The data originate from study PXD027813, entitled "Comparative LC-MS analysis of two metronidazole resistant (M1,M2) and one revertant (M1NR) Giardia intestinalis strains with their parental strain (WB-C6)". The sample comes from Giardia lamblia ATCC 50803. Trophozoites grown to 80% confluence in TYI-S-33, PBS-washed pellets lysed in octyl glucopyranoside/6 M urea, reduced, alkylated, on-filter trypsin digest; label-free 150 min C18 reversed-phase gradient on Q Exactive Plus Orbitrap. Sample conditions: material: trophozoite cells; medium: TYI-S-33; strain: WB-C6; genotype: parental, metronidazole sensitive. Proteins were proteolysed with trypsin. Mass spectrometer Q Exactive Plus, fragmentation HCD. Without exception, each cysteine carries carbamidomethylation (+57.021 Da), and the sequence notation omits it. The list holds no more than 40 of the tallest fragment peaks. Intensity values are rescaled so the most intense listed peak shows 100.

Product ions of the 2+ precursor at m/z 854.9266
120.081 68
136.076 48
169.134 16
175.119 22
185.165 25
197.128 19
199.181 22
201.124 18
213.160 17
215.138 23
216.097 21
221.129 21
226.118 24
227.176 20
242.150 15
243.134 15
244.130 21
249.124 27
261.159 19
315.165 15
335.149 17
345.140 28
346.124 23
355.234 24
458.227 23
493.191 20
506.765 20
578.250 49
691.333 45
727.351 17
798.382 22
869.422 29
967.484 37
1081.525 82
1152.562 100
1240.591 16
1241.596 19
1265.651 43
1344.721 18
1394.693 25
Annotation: 136.076 Imm-Y, 175.119 y1, 215.138 EL-CO internal, 216.097 SGA internal, 226.118 b3-H2O, 243.134 EL internal, 244.130 b3, 315.165 b4, 335.149 y2, 345.140 SGAE internal, 578.250 y4, 691.333 y5, 967.484 y7, 1081.525 y8, 1152.562 y9, 1265.651 y10, 1394.693 y11
Hits:
#1 VSGAELANIYLGWCR - almost certain, 99%
Modifications: only the fixed ones
Chemical formula: C76H117N21O22S
Calculated monoisotopic mass: 1707.8403 Da
Error: -1.0 ppm
Matched intensity: 54%
Bonds covered: 10 of 14
From protein: phosphopyruvate hydratase (GL50803_0011118, E2RTS6)
Protein's organism: Giardia intestinalis
Neutral mass: 1707.839 Da